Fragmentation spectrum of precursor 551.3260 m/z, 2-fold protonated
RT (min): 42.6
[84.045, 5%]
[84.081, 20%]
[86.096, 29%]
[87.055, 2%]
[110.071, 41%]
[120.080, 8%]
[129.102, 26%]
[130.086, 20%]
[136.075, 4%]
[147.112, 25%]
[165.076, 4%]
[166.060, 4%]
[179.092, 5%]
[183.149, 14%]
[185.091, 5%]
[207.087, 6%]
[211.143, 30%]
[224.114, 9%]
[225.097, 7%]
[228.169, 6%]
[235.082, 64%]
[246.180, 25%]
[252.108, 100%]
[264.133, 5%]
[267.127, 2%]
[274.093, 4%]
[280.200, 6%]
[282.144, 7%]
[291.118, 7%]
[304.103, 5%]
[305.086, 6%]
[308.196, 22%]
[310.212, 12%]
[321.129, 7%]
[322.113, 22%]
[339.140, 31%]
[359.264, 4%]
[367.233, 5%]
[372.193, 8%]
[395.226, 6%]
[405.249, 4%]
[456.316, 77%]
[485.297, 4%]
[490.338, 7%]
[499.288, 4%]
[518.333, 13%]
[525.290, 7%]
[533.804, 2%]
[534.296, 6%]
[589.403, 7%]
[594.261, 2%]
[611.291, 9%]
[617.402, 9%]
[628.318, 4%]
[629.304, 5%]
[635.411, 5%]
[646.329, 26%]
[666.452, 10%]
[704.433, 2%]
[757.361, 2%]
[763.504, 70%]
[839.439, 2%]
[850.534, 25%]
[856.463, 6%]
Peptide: NHSPPIPLVK (prob. 0.99)
Chemical formula: C51H84N14O13; Theoretical neutral mass: 1100.6342 Da; Neutral mass: 1100.637 Da; Order not shown by the fragments: N1-H2
Fragment annotation: Imm-K-17 = 84.081, Imm-L/I = 86.096, a1 = 87.055, Imm-H = 110.071, y1-18 = 129.102, y1-17 = 130.086, y1 = 147.112, int PI-28 = 183.149, int SP = 185.091, int HS-18 = 207.087, int PI = 211.143, a2 = 224.114, int HS = 225.097, y2-18 = 228.169, b2-17 = 235.082, y2 = 246.180, b2 = 252.108, int SPP-18 = 264.133, b5^2 = 267.127, int SPP = 282.144, int PPI = 308.196, int PLV = 310.212, b3-18 = 321.129, b3-17 = 322.113, b3 = 339.140, y3 = 359.264, b7^2 = 372.193, int SPPI = 395.226, int PPIP = 405.249, y4 = 456.316, y9-18^2 = 485.297, int PPIPL = 518.333, int PPIPLV = 617.402, b6-18 = 628.318, b6-17 = 629.304, b6 = 646.329, y6 = 666.452, y7 = 763.504, b8-17 = 839.439, y8 = 850.534, b8 = 856.463

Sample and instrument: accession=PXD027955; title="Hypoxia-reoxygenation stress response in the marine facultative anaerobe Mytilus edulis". The material is from Mytilus edulis. The study tests how isolated mitochondria of the blue mussel respond to acute hypoxia-reoxygenation stress (10 min anoxia then 15 min reoxygenation) compared with normoxic controls. Enriched mitochondrial phosphoproteins were analysed by label-free LC-MS/MS in five biological replicates per condition. Sample conditions: material: digestive gland mitochondria; extract: phosphoprotein enrichment; treatment: hypoxia-reoxygenation (10 min anoxia, 15 min reoxygenation). Digestion of the proteins employed trypsin. For these measurements the instrument was Q Exactive.